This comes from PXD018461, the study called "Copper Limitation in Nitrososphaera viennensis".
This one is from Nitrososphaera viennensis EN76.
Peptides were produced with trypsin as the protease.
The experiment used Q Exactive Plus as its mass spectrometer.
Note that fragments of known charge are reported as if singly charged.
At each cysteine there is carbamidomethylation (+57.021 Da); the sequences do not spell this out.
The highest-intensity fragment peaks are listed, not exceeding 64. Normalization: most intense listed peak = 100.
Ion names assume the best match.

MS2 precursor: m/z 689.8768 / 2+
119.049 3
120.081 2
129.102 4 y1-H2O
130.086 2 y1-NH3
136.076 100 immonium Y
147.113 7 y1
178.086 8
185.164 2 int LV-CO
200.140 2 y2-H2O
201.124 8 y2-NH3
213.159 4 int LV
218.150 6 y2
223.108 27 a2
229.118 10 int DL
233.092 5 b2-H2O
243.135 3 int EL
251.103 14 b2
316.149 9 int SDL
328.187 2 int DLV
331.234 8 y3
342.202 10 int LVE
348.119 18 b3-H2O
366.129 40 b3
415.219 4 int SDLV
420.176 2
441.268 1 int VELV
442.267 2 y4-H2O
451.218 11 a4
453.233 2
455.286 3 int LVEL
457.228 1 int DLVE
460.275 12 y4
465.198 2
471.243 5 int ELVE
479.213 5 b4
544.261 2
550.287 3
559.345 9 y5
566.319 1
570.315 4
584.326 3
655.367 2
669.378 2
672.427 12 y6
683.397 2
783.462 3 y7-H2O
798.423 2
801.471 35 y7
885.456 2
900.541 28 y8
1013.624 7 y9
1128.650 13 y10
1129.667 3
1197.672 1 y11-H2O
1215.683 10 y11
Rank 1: YSDLVELVELAK (almost certain, 99%)
Modifications: none | Calculated mass: 1377.7391 Da | Error: -0.1 ppm | Bond coverage: 11 of 11 | From protein: NAD-dependent alcohol dehydrogenase (adh2, A0A060HK42) | Taxon: Nitrososphaera viennensis | Precursor neutral mass: 1377.739 Da | Stretches of unproven order: none